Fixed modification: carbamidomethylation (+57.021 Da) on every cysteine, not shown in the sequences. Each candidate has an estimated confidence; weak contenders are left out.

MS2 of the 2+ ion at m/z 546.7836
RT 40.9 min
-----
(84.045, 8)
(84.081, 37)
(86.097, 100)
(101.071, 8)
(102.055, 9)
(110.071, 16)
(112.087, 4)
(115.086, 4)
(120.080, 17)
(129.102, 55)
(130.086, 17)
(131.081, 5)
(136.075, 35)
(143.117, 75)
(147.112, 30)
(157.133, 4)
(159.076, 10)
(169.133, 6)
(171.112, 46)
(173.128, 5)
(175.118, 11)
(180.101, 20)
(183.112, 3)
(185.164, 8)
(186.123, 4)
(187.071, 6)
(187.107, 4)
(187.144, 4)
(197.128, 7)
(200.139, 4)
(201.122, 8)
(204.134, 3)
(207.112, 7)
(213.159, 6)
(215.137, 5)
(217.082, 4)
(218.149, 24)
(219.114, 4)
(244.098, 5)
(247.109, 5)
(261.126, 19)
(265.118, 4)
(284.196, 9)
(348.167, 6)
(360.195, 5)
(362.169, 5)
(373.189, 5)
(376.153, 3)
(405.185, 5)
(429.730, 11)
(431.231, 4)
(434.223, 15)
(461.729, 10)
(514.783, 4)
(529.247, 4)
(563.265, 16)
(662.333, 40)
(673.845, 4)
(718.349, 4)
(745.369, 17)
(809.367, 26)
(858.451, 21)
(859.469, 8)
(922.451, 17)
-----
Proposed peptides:
* AVLM[+15.9949]VESEAK | firm
Modified residues: oxidation on M4; Formula: C46H81N11O17S; Calculated monoisotopic mass: 1091.5533 Da; Precursor error: -0.6 ppm; Cleavages seen: 7 of 9; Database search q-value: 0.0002; Residues the ladder does not order: A1-V2, S7-E8
Fragment annotation: 84.045: immonium E-H2O | 84.081: immonium K-NH3 | 86.097: immonium L/I | 102.055: immonium E | 129.102: y(1)-H2O+ | 130.086: y(1)-NH3+ | 143.117: a(2)+ | 147.112: y(1)+ | 171.112: b(2)+ | 185.164: internal-VL-CO | 200.139: y(2)-H2O+ | 201.122: y(2)-NH3+ | 213.159: internal-VL | 217.082: internal-ES | 218.149: y(2)+ | 219.114: internal-M[+15.9949]V-CO | 247.109: internal-M[+15.9949]V | 261.126: internal-LM[+15.9949] | 284.196: b(3)+ | 360.195: internal-VLM[+15.9949] | 373.189: y(7)-CH4SO++ | 376.153: internal-M[+15.9949]VE | 405.185: y(7)++ | 429.730: y(8)-CH4SO++ | 431.231: b(4)+ | 434.223: y(4)+ | 461.729: y(8)++ | 514.783: precursor-CH4SO++ | 563.265: y(5)+ | 662.333: y(6)+ | 745.369: y(7)-CH4SO+ | 809.367: y(7)+ | 858.451: y(8)-CH4SO+ | 922.451: y(8)+

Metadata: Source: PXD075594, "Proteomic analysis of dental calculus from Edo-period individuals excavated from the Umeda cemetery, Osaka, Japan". Conditions of this sample: organism: Homo sapiens; material: dental calculus (archaeological). Peptides were produced with trypsin as the protease. Mass spectrometer: Q Exactive Plus. Fragmentation method: HCD.